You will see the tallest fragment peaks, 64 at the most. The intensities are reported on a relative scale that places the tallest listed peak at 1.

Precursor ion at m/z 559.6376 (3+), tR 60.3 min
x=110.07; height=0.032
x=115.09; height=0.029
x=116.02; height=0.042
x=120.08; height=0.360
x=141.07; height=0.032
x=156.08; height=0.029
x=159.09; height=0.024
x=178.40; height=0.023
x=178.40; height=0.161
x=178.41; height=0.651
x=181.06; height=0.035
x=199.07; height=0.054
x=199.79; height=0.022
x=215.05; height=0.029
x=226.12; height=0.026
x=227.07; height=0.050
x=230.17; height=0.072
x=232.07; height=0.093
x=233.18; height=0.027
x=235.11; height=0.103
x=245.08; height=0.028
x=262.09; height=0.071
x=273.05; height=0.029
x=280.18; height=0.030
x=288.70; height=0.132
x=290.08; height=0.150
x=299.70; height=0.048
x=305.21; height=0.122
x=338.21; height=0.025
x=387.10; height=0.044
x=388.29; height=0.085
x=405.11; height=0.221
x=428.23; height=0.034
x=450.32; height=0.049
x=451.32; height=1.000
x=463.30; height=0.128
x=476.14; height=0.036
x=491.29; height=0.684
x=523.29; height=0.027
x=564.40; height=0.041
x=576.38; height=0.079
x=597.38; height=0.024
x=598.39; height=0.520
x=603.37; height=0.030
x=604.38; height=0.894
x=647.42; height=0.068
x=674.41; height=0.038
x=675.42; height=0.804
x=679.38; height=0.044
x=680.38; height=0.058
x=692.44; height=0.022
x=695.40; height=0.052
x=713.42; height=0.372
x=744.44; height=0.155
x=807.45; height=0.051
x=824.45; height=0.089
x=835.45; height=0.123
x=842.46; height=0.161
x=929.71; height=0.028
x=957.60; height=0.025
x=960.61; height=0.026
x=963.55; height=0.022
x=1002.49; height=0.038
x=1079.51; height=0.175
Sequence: [TMTpro]-WLAC[Carbamidomethyl]EDFK[TMTpro]
Posterior probability: 50%
Other candidates: [TMTpro]-WIAC[Carbamidomethyl]EDFK[TMTpro] 50%
Fragment matches for the leading candidate:
451.32,y1 +K[TMTpro]
598.39,y2 +F
299.70,y2++
713.42,y3 +D
842.46,y4 +E
1002.49,y5 +C[Carbamidomethyl]
491.29,b1 +[TMTpro]-W
604.38,b2 +L
675.42,b3 +A
835.45,b4 +C[Carbamidomethyl]
1079.51,b6 +ED
695.40,y3-H2O
824.45,y4-H2O
463.30,a1
576.38,a2
647.42,a3
807.45,a4
227.07,int. ED-H2O
232.07,int. AC[Carbamidomethyl]
245.08,int. ED
262.09,int. C[Carbamidomethyl]E-CO
290.08,int. C[Carbamidomethyl]E
387.10,int. C[Carbamidomethyl]ED-H2O
405.11,int. C[Carbamidomethyl]ED
476.14,int. AC[Carbamidomethyl]ED
120.08,immonium F
159.09,immonium W
305.21,cleaved tag

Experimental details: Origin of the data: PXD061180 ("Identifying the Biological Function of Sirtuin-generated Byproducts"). Sample organism: Homo sapiens. Sample details: strain: HCT116; material: cell lysate; extract: soluble fraction after 48-58 °C heat gradient; multiplexed treatments: water control, O-acetyl-ADP-ribose, ADP-ribose, nicotinamide, NAD, AMP (1 mM each). Proteins were cut into peptides with trypsin. The instrument in this experiment was Orbitrap Fusion Lumos; ions were fragmented by HCD.